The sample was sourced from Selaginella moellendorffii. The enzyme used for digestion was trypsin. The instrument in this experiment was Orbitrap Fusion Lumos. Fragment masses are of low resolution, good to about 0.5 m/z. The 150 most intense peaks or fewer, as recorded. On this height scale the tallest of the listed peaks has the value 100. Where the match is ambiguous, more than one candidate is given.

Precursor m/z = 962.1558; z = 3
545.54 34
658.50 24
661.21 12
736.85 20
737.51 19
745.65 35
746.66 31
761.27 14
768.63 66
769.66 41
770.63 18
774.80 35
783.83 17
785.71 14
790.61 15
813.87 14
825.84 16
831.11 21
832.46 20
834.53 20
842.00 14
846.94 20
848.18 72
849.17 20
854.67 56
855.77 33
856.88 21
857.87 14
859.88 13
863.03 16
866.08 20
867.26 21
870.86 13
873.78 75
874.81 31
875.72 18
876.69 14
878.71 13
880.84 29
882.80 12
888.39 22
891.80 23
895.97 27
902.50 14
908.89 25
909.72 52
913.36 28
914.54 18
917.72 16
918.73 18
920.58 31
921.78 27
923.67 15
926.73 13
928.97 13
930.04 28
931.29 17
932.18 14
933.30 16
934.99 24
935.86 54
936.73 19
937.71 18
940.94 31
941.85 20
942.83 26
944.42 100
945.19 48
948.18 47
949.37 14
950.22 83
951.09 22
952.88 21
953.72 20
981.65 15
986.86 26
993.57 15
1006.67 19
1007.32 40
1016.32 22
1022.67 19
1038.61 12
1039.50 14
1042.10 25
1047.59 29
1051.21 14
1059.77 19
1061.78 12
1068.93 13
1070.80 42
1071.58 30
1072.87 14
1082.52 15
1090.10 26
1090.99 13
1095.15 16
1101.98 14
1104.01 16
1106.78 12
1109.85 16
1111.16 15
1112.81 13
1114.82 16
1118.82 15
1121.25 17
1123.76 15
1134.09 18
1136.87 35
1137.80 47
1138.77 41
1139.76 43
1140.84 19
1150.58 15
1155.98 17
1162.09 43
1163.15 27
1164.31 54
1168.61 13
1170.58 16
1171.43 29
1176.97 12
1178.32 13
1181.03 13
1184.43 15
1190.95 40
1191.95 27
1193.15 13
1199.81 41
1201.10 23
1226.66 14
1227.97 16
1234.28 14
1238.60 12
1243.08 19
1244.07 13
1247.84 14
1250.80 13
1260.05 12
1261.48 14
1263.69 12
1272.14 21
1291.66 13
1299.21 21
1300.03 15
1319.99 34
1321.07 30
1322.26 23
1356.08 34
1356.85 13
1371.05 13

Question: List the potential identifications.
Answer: SRPPAEM(ox)PVASPETVEGM(ox)LQSLGSLLR (99%)

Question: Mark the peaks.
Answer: y5 (545.54) | y7 (745.65) | b15²⁺ (783.83) | b16²⁺ (848.18) | y8 or y16²⁺ (873.78) | b18²⁺ (950.22) | y18²⁺ (952.88) | b9 (981.65) | y9 (986.86) | b19²⁺ (1006.67) | b20²⁺ (1070.80) | b11 (1139.76) | b11+i (1140.84) | y11 (1190.95) | y11+i (1191.95) | y12 (1319.99) | y12+i (1321.07) | b26²⁺ (1356.08)